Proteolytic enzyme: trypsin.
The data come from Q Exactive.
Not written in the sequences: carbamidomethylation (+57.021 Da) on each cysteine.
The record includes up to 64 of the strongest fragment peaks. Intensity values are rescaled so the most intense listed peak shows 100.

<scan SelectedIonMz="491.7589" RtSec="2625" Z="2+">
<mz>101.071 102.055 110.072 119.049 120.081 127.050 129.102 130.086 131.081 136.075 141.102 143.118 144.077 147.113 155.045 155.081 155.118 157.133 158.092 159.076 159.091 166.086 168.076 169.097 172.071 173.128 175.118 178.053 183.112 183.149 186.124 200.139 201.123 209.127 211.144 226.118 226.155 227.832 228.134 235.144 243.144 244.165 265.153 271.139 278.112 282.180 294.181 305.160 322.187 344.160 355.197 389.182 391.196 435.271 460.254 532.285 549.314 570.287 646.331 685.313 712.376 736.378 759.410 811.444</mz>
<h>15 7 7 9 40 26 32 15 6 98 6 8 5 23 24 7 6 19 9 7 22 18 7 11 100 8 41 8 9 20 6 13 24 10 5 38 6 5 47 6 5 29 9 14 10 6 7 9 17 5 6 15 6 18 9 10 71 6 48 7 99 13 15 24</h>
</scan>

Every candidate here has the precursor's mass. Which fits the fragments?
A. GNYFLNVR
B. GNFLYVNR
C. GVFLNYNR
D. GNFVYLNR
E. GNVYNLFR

E, namely GNVYNLFR.

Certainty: firm, 99%
What each peak is:
imm. F	120.081
imm. Y	136.075
a2	144.077
b2-NH3	155.045
y1-NH3	158.092
b2	172.071
y1	175.118
internal NL-CO	200.139
internal NL	228.134
a3	243.144
b3	271.139
internal YN	278.112
y2-NH3	305.160
y2	322.187
internal YNL	391.196
y3	435.271
y4-NH3	532.285
y4	549.314
y5	712.376
y6	811.444